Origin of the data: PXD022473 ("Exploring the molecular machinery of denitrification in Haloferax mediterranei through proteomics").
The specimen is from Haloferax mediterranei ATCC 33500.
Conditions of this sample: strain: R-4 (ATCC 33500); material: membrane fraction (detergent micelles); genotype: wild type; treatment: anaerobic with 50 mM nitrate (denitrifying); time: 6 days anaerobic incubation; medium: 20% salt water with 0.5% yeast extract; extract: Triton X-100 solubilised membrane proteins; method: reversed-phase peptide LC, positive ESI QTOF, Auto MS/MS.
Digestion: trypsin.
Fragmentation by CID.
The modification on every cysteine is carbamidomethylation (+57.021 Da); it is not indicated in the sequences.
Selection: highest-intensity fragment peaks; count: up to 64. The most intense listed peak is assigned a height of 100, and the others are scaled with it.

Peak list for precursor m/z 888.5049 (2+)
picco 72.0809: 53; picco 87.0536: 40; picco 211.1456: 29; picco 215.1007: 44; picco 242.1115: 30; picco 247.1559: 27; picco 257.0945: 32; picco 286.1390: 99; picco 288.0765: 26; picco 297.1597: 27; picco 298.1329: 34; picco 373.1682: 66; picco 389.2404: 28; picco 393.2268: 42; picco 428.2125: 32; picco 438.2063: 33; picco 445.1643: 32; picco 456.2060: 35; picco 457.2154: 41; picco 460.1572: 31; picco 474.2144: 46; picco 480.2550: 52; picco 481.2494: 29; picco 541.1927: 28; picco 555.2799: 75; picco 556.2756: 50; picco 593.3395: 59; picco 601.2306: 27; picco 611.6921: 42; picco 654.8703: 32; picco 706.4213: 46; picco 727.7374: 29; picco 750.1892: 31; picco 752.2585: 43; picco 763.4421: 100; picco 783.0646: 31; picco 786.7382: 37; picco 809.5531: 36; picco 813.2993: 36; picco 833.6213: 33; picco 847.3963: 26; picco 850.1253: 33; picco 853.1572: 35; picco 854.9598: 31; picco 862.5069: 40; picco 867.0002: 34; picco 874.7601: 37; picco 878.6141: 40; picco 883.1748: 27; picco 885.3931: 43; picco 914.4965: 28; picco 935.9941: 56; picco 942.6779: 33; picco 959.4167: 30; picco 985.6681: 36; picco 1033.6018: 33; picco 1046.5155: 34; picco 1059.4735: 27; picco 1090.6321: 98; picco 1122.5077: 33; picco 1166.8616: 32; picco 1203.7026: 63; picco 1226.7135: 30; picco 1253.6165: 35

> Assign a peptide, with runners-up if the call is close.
{"DVASTVLGK(carb)VGLLSFAR": "fairly high"}

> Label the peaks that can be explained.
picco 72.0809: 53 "Imm-V"; picco 87.0536: 40 "?"; picco 211.1456: 29 "?"; picco 215.1007: 44 "b2"; picco 242.1115: 30 "?"; picco 247.1559: 27 "?"; picco 257.0945: 32 "?"; picco 286.1390: 99 "b3"; picco 288.0765: 26 "?"; picco 297.1597: 27 "?"; picco 298.1329: 34 "?"; picco 373.1682: 66 "b4"; picco 389.2404: 28 "?"; picco 393.2268: 42 "y3"; picco 428.2125: 32 "?"; picco 438.2063: 33 "?"; picco 445.1643: 32 "?"; picco 456.2060: 35 "b5-H2O"; picco 457.2154: 41 "?"; picco 460.1572: 31 "?"; picco 474.2144: 46 "b5"; picco 480.2550: 52 "y4"; picco 481.2494: 29 "?"; picco 541.1927: 28 "?"; picco 555.2799: 75 "b6-H2O"; picco 556.2756: 50 "?"; picco 593.3395: 59 "y5"; picco 601.2306: 27 "?"; picco 611.6921: 42 "?"; picco 654.8703: 32 "?"; picco 706.4213: 46 "y6"; picco 727.7374: 29 "?"; picco 750.1892: 31 "?"; picco 752.2585: 43 "?"; picco 763.4421: 100 "y7"; picco 783.0646: 31 "?"; picco 786.7382: 37 "?"; picco 809.5531: 36 "?"; picco 813.2993: 36 "?"; picco 833.6213: 33 "?"; picco 847.3963: 26 "?"; picco 850.1253: 33 "?"; picco 853.1572: 35 "?"; picco 854.9598: 31 "?"; picco 862.5069: 40 "y8"; picco 867.0002: 34 "?"; picco 874.7601: 37 "?"; picco 878.6141: 40 "?"; picco 883.1748: 27 "?"; picco 885.3931: 43 "?"; picco 914.4965: 28 "b9"; picco 935.9941: 56 "?"; picco 942.6779: 33 "?"; picco 959.4167: 30 "?"; picco 985.6681: 36 "?"; picco 1033.6018: 33 "y9"; picco 1046.5155: 34 "?"; picco 1059.4735: 27 "?"; picco 1090.6321: 98 "y10"; picco 1122.5077: 33 "?"; picco 1166.8616: 32 "?"; picco 1203.7026: 63 "y11"; picco 1226.7135: 30 "?"; picco 1253.6165: 35 "?"